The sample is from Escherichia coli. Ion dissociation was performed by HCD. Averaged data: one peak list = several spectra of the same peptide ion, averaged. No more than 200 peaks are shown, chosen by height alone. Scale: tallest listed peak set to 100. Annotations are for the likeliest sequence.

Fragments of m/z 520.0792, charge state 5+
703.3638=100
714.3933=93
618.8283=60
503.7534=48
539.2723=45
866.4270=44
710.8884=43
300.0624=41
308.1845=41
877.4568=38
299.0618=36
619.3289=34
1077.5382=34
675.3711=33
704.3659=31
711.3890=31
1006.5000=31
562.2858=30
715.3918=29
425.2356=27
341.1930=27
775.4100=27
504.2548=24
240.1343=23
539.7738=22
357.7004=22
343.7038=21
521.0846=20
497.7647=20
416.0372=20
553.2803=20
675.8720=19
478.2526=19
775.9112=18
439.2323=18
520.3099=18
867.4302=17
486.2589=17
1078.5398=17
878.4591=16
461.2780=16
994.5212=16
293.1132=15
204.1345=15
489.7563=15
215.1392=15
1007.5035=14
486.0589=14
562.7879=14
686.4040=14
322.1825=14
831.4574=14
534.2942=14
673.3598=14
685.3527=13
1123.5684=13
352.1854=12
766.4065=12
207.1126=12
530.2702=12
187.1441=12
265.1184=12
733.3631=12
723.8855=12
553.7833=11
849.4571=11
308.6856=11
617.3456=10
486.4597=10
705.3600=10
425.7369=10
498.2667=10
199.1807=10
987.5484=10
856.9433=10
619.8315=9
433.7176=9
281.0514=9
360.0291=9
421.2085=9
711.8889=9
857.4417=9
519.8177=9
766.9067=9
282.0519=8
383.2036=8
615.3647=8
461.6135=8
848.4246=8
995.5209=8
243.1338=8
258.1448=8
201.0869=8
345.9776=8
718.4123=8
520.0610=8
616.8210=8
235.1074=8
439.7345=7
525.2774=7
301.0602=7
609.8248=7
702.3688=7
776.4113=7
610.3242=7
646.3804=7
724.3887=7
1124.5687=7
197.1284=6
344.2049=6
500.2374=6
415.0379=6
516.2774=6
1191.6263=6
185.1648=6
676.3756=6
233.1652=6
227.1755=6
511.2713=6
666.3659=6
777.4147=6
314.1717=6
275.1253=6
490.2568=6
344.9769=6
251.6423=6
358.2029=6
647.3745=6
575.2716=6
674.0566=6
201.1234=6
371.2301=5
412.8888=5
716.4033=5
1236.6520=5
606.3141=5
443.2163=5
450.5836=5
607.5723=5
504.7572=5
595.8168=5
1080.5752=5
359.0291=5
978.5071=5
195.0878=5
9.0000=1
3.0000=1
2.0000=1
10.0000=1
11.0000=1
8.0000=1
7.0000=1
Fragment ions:
ion	m/z
y2	204.1345
y3	341.1930
y4	478.2526
y5	606.3141
y6	703.3638
y6(2+)	352.1854
y7	866.4270
y7(2+)	433.7176
y8	994.5212
y8(2+)	497.7647
y9	1123.5684
y9(2+)	562.2858
y10	1236.6520
y10(2+)	618.8283
y10(3+)	412.8888
y11(2+)	675.3711
y11(3+)	450.5836
y12(2+)	710.8884
y13(2+)	775.4100
y14(2+)	856.9433
y20(5+)	486.0589
y9-H2O(2+)	553.2803
y10-H2O(2+)	609.8248
y11-H2O(2+)	666.3659
y12-NH3(2+)	702.3688
y13-H2O(2+)	766.4065
y14-NH3(2+)	848.4246
int EAL	314.1717
int LEK	371.2301
int PER	383.2036
int EKY	421.2085
int PQHH	500.2374
int PERF	530.2702
int LEKY	534.2942
int PERFLA	714.3933
y20(5+) M+1	486.2589
y20(5+) M+2	486.4597
y8(2+) M+1	498.2667
y9-H2O(2+) M+1	553.7833
y9(2+) M+1	562.7879
y10-H2O(2+) M+1	610.3242
y10(2+) M+1	619.3289
y10(2+) M+2	619.8315
y11(2+) M+1	675.8720
y11(2+) M+2	676.3756
y6 M+1	704.3659
y6 M+2	705.3600
y12(2+) M+1	711.3890
y12(2+) M+2	711.8889
int PERFLA M+1	715.3918
int PERFLA M+2	716.4033
y13-H2O(2+) M+1	766.9067
y13(2+) M+1	775.9112
y13(2+) M+2	776.4113
y14(2+) M+1	857.4417
y7 M+1	867.4302
y8 M+1	995.5209
y9 M+1	1124.5687
Suggested sequence: GLPERFLAYEALLEKYPQHHGK
ID confidence: high
Could also be: nothing close
Modifications: none
Formula: C121H182N32O32
Theoretical neutral mass: 2595.3598 Da
Explained intensity: 48%